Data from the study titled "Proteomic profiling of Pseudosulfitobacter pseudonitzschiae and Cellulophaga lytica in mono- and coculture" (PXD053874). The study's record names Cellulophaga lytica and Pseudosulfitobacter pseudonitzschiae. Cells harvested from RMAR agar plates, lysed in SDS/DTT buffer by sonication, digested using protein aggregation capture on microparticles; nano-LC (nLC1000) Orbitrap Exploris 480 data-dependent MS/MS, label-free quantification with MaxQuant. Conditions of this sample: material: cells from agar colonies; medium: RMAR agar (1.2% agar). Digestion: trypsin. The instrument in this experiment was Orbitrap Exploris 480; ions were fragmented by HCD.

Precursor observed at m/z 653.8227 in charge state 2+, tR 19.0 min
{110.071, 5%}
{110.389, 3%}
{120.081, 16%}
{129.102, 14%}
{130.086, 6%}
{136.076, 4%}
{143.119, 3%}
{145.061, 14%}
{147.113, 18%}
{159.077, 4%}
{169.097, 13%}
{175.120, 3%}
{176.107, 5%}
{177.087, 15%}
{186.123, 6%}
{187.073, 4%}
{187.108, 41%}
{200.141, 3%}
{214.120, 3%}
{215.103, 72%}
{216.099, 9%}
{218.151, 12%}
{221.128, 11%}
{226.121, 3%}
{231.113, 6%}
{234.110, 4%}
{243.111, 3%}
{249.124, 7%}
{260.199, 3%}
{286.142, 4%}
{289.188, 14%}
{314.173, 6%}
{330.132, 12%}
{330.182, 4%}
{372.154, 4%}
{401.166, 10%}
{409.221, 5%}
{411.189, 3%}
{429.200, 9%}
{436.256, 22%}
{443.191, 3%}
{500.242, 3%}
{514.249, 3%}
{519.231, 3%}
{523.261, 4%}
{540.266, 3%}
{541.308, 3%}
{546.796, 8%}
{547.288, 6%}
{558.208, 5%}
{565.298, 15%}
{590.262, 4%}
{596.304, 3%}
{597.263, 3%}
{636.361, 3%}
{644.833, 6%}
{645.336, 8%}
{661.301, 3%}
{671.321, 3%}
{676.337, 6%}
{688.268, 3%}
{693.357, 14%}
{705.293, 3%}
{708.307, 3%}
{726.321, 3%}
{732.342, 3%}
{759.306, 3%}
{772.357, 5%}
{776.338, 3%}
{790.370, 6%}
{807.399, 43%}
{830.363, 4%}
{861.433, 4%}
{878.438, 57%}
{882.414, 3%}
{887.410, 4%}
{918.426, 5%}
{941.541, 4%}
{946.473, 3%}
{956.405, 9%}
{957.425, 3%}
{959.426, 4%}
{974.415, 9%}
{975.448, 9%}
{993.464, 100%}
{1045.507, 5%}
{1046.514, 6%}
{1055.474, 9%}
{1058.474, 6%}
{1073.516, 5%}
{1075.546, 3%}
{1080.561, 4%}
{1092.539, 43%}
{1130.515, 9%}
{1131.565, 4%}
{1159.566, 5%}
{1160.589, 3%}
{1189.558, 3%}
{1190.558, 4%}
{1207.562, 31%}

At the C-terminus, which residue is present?
Lysine, written K.

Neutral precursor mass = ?
With 1.00728 as the proton mass, (m/z − 1.00728) × 2 = 1305.631 Da.

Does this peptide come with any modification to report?
Modifications to report: none.

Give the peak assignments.
imm F (120.081) | y1-H2O (129.102) | y1-NH3 (130.086) | y1 (147.113) | internal DA-CO (159.077) | internal DA (187.073) | a2 (187.108) | y2-H2O (200.141) | b2 (215.103) | y2 (218.151) | internal NQ (243.111) | internal VDA (286.142) | y3 (289.188) | b3 (314.173) | internal DVD (330.132) | internal NQE (372.154) | internal DVDA (401.166) | b4-H2O (411.189) | b4 (429.200) | y4 (436.256) | internal ANQE (443.191) | y5-H2O (547.288) | y5 (565.298) | y6-NH3 (676.337) | y6 (693.357) | y7-NH3 (790.370) | y7 (807.399) | y8 (878.438) | y9-H2O (975.448) | y9 (993.464) | y10 (1092.539) | y11-H2O (1189.558) | y11-H2O iso1 (1190.558) | y11 (1207.562)

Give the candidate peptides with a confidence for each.
VDVDANQEFAAK [0.90]

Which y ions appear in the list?
y1, y2, y3, y4, y5, y6, y7, y8, y9, y10 and y11.

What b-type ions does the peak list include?
b2, b3 and b4.